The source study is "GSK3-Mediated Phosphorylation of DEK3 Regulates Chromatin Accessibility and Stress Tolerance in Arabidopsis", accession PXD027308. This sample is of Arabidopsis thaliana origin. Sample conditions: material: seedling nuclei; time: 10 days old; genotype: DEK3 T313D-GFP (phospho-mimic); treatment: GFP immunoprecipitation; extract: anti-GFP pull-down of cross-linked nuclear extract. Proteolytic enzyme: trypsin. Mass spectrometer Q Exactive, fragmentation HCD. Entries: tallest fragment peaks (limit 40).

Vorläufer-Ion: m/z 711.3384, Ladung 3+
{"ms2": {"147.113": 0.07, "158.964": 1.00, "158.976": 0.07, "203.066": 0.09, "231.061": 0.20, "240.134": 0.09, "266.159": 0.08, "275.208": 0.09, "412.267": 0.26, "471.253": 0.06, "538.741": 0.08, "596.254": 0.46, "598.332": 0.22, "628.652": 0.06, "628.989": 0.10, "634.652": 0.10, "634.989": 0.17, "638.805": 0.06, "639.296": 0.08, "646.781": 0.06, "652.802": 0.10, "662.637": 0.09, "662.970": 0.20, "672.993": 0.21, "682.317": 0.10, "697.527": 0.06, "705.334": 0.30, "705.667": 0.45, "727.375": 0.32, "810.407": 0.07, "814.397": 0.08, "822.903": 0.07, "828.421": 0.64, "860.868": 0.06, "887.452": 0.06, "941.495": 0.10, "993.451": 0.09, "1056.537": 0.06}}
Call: DDEKETKETDITEADHKK, secure
Elemental formula: C87H142N24O38; Calculated monoisotopic mass: 2130.9917 Da; Precursor mass error: +0.8 ppm; Backbone bonds with an ion: 11 of 17; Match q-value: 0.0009; Precursor neutral mass: 2130.993 Da
Annotated peaks: [(147.11, "y1"), (275.21, "y2"), (412.27, "y3"), (598.33, "y5"), (727.38, "y6"), (828.42, "y7"), (471.25, "y8^2"), (1056.54, "y9"), (822.90, "y14^2"), (634.65, "y16^3"), (672.99, "y17^3"), (231.06, "b2"), (538.74, "b9^2"), (596.25, "b10^2"), (652.80, "b11^2"), (860.87, "b15^2"), (993.45, "b17^2"), (810.41, "y7-H2O"), (814.40, "y14-NH3^2"), (203.07, "a2"), (705.33, "precursor-H2O^3"), (705.67, "precursor-NH3^3"), (266.16, "int HK"), (634.99, "y16^3 isotope")]